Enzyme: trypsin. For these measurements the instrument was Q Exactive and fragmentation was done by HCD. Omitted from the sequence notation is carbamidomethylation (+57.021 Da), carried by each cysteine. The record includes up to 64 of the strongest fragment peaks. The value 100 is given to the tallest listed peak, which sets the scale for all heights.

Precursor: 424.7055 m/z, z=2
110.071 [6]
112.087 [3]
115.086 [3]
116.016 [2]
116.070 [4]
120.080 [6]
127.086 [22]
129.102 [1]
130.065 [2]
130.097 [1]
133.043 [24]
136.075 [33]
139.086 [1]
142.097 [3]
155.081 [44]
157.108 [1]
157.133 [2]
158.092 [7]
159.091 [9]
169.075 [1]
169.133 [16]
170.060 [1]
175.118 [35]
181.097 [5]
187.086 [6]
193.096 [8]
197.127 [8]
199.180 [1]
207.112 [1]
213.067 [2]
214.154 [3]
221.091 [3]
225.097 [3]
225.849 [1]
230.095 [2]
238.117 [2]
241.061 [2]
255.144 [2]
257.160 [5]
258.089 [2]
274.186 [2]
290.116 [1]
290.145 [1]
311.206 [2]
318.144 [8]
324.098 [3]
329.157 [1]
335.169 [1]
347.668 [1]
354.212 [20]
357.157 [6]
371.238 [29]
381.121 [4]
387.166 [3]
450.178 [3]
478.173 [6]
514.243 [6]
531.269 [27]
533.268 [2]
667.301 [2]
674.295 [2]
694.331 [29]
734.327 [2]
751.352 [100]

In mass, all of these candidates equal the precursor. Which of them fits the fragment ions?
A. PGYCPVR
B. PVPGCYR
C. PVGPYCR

Candidate A: PGYCPVR.

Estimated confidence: 99%
Fragment assignments:
- imm. R-17, 112.09
- a2, 127.09
- imm. C(cam), 133.04
- imm. Y, 136.08
- b2, 155.08
- y1-18, 157.11
- y1-17, 158.09
- int PV-28, 169.13
- y1, 175.12
- int GY-28, 193.10
- int PV, 197.13
- int GY, 221.09
- int CP-28, 230.10
- y2-17, 257.16
- int CP, 258.09
- y2, 274.19
- b3, 318.14
- int YC, 324.10
- y5^2, 347.67
- y3-17, 354.21
- int CPV, 357.16
- y3, 371.24
- int GYC, 381.12
- a4, 450.18
- b4, 478.17
- y4-17, 514.24
- y4, 531.27
- b6, 674.30
- y5, 694.33
- y6-17, 734.33
- y6, 751.35